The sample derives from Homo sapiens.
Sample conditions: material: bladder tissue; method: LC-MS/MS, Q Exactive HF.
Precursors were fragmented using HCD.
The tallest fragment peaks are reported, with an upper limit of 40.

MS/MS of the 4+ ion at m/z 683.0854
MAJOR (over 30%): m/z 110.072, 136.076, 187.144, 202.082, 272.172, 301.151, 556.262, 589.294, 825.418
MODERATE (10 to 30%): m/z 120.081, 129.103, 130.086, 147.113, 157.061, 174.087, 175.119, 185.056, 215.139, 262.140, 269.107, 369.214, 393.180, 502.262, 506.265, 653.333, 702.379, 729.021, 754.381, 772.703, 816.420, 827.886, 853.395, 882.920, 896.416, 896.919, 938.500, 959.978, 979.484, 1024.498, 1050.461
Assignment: SNVIMHETSQYHVQHLATFIMDK (high, 99%)
Bond coverage: 15 of 22; Protein match: Epidermal growth factor receptor kinase substrate 8-like protein 2 (EPS8L2, Q9H6S3); Residues: 42-64; Protein's organism: Homo sapiens; Measured neutral mass: 2728.312 Da; Order not shown by the fragments: S1-N2, T8-Q14
Fragment annotation:
Imm-H	110.072
Imm-F	120.081
y1-H2O	129.103
y1-NH3	130.086
Imm-Y	136.076
y1	147.113
a2	174.087
b2-NH3	185.056
b2	202.082
y2	262.140
MH internal	269.107
b3	301.151
y3	393.180
y4	506.265
y5	653.333
y18³⁺	729.021
y6	754.381
y19³⁺	772.703
y7	825.418
b14²⁺	827.886
b15²⁺	896.416
b15²⁺ 13C	896.919
y8	938.500
y16²⁺	959.978
y17²⁺	1024.498